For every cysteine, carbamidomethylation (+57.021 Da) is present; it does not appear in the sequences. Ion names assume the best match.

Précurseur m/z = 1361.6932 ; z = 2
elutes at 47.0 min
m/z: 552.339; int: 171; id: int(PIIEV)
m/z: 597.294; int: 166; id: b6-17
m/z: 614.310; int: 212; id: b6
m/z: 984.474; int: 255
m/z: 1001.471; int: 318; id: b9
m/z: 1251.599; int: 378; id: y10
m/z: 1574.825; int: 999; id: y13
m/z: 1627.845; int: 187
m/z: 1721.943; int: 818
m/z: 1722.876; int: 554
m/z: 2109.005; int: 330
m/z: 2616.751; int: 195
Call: SEIANVCNIFPIIEVQYEIDLDK
Estimated probability: 0.60
Next best: something else [0.40]
Precursor neutral mass: 2721.372 Da

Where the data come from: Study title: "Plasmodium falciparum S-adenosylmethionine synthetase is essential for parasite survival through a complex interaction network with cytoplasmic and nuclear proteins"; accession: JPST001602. The study characterises S-adenosylmethionine synthetase (PfSAMS) of Plasmodium falciparum with a conditional knockdown and proximity-dependent biotin identification (BioID). Parasite lines expressing PfSAMS fused to GFP-BirA were biotin-labelled, and biotinylated proteins from schizonts or gametocytes were enriched on streptavidin and compared with controls to define the PfSAMS interaction network. For digestion, trypsin was used. Fragmentation method: HCD.